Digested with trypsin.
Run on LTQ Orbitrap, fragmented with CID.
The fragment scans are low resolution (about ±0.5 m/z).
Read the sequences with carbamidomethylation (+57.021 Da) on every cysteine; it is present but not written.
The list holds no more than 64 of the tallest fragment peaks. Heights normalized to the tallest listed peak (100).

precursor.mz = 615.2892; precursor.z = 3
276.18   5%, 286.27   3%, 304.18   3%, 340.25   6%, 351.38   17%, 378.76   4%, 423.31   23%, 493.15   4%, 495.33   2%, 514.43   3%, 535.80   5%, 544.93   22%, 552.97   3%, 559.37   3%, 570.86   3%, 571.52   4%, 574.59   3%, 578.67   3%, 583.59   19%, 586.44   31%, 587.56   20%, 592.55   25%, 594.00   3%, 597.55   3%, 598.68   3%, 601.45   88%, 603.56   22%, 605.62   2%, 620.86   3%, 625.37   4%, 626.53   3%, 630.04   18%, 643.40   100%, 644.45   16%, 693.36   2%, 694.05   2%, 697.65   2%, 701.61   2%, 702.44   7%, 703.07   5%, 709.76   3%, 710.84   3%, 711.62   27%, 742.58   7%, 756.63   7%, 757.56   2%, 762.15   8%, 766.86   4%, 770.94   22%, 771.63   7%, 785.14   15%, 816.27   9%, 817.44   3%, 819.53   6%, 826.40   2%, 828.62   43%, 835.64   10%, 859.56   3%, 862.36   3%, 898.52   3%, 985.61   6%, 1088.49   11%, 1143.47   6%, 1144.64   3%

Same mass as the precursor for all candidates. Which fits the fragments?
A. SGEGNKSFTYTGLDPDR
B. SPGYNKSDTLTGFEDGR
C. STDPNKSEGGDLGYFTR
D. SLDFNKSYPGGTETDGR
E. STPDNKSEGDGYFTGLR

Option C.

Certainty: 0.99
Peak identities: y3 at 423.31; y4 at 586.44; y6 at 756.63; y6++ at 378.76; y9 at 985.61; y14++ at 770.94; y15++ at 828.62; b3 at 304.18; b8 at 859.56; b11 at 1088.49; b11++ at 544.93; b13++ at 630.04; b14++ at 711.62; b15++ at 785.14; b16++ at 835.64; b3-H2O at 286.27; b12-H2O++ or y11-H2O++ at 592.55; y11++ or b12++ at 601.45; y5 or b6 at 643.40; y6 M+1 at 757.56